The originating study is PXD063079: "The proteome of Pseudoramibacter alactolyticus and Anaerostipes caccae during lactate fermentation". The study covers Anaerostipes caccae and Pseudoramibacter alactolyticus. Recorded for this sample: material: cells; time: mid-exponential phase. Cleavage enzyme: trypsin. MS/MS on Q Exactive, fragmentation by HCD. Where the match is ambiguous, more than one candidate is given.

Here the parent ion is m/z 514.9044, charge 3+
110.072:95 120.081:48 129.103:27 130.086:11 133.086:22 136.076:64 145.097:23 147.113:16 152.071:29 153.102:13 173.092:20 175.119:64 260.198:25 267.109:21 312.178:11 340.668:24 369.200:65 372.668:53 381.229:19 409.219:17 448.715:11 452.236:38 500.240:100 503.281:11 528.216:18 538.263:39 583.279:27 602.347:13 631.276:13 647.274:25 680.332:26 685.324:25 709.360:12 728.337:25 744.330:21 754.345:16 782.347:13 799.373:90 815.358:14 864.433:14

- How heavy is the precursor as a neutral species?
  Neutral mass = 3 × (m/z − 1.00728) = 1541.691 Da.

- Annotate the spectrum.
  y1: 175.119
y2: 312.178
y3: 369.200
y4: 500.240
y5: 647.274
y6: 744.330
y6^2: 372.668
b4: 409.219
b5: 538.263
b6: 685.324
b7: 799.373
b8^2: 448.715
y5-CH4SO: 583.279
y6-CH4SO: 680.332
y6-CH4SO^2: 340.668
b7-NH3: 782.347
int. HE: 267.109
imm(H): 110.072
imm(F): 120.081

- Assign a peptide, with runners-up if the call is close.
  {"ASLHEFNPM[Oxidation]MGHR": "probable", "ASLHEFNPMM[Oxidation]GHR": "unlikely"}
The doubt is over which residue is modified.

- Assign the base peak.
  Ion: y4. m/z: 500.240. Corresponds to the last 4 residues (MGHR), charge 1+.

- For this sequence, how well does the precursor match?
  The mass error is +3.0 ppm, as the calculated m/z is 514.9029.

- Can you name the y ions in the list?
  y1, y2, y3, y4, y5 and y6.

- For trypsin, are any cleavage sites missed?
  None.